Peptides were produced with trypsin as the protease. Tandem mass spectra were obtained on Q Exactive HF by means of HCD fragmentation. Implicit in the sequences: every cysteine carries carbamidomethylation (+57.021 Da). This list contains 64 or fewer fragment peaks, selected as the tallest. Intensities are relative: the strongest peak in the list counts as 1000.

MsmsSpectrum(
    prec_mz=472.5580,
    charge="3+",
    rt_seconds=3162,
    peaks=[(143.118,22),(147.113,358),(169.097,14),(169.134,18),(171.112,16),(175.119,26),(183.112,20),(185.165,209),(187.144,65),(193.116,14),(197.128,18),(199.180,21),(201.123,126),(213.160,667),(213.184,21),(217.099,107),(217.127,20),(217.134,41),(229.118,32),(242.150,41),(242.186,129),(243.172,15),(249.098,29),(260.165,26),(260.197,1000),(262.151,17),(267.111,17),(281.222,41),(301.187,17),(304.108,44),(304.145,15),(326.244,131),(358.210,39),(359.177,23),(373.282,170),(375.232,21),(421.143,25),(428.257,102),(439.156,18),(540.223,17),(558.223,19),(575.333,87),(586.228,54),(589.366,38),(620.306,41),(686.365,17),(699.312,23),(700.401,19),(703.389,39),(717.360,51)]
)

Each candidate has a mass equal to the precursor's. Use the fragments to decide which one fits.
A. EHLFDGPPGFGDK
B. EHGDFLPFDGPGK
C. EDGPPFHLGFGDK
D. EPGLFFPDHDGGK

B
The number of matched b and y ions is 6 for A, 10 for B, 1 for C and 1 for D.

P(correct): 0.99
Marked peaks: y1 (147.11) | b2-18 (249.10) | b2 (267.11) | y3 (301.19) | y4 (358.21) | y7^2+ (359.18) | b4-18 (421.14) | b4 (439.16) | b5 (586.23) | y6 (620.31) | b6 (699.31) | y7 (717.36)